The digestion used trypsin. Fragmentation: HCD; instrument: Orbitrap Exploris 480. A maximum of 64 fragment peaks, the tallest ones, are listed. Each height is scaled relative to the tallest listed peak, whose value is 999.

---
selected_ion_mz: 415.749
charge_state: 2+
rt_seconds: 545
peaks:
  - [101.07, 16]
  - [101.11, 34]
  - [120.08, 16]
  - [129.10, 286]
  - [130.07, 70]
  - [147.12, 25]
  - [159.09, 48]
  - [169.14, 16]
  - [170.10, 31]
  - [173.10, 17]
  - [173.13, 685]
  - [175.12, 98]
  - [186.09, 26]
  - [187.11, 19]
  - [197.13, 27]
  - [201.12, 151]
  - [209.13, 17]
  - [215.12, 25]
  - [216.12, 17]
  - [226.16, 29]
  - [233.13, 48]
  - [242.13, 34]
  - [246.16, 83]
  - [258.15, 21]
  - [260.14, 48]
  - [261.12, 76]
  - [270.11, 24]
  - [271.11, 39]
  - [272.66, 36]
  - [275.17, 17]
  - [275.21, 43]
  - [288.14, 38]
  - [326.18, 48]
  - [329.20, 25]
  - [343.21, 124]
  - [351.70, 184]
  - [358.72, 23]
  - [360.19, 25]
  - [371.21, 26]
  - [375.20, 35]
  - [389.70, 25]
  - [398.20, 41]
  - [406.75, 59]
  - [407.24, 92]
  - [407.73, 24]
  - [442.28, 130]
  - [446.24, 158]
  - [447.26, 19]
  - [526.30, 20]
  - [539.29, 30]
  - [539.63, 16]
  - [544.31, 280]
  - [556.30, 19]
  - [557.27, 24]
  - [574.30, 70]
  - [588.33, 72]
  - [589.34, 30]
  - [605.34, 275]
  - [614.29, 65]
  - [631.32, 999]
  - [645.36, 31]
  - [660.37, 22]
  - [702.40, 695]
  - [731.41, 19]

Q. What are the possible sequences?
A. KPYVPAR
P(correct): 0.99

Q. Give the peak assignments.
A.
101.11	a(1)
175.12	y(1)
209.13	b(2)-NH3
226.16	b(2)
246.16	y(2)
326.18	y(3)-NH3
343.21	y(3)
351.70	y(6) 2+
360.19	PYV internal
371.21	b(3)-H2O
406.75	precursor-H2O 2+
407.24	precursor-NH3 2+
442.28	y(4)
605.34	y(5)
702.40	y(6)
Looks chimeric with: SLGQAEAR (2+), giving b(2) 201.12, b(3) 258.15, y(3) 375.20, y(4) 446.24, y(5) 574.30, y(6) 631.32